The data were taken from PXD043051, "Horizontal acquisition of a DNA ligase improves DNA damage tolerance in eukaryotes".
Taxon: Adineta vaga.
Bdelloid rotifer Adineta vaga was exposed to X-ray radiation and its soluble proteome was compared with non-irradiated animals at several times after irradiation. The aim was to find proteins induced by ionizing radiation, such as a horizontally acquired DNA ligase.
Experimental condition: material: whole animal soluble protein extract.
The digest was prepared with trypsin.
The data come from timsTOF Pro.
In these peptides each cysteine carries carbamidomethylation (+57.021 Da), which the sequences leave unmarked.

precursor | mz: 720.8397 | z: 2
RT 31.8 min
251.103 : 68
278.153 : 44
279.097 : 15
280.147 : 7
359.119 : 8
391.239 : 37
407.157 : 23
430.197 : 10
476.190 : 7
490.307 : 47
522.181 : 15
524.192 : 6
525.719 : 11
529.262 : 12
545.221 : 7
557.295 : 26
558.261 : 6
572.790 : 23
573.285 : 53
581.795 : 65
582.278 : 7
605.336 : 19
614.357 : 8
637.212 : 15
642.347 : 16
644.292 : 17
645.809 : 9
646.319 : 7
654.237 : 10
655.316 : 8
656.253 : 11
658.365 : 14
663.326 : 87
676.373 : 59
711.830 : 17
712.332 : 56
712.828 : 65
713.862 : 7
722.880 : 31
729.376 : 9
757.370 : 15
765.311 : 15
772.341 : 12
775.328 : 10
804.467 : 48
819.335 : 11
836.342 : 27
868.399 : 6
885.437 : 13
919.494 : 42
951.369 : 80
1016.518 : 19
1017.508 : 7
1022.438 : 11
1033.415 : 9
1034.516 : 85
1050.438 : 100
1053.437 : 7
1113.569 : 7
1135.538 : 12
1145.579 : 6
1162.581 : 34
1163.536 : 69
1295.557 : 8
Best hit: DYQDDKADVIMK (prob. 0.99)
Mods: none
Molecular formula: C61H97N15O23S
Error: +3.2 ppm
Backbone bonds with an ion: 10 of 11
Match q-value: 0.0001
Annotation:
251.103 : 68 a2
278.153 : 44 y2
279.097 : 15 b2
280.147 : 7 ?
359.119 : 8 internal QDD
391.239 : 37 y3
407.157 : 23 b3
430.197 : 10 internal DDKA
476.190 : 7 b8^2
490.307 : 47 y4
522.181 : 15 b4
524.192 : 6 ?
525.719 : 11 b9^2
529.262 : 12 ?
545.221 : 7 ?
557.295 : 26 ?
558.261 : 6 ?
572.790 : 23 y10-H2O^2
573.285 : 53 y10-NH3^2
581.795 : 65 y10^2
582.278 : 7 ?
605.336 : 19 y5
614.357 : 8 ?
637.212 : 15 b5
642.347 : 16 ?
644.292 : 17 ?
645.809 : 9 ?
646.319 : 7 ?
654.237 : 10 ?
655.316 : 8 ?
656.253 : 11 ?
658.365 : 14 y6-H2O
663.326 : 87 y11^2
676.373 : 59 y6
711.830 : 17 precursor-H2O^2
712.332 : 56 precursor-NH3^2
712.828 : 65 precursor-NH3^2 13C
713.862 : 7 ?
722.880 : 31 ?
729.376 : 9 ?
757.370 : 15 ?
765.311 : 15 b6
772.341 : 12 ?
775.328 : 10 ?
804.467 : 48 y7
819.335 : 11 ?
836.342 : 27 b7
868.399 : 6 ?
885.437 : 13 ?
919.494 : 42 y8
951.369 : 80 b8
1016.518 : 19 y9-H2O
1017.508 : 7 ?
1022.438 : 11 a9
1033.415 : 9 b9-NH3
1034.516 : 85 y9
1050.438 : 100 b9
1053.437 : 7 ?
1113.569 : 7 ?
1135.538 : 12 ?
1145.579 : 6 ?
1162.581 : 34 y10
1163.536 : 69 b10
1295.557 : 8 ?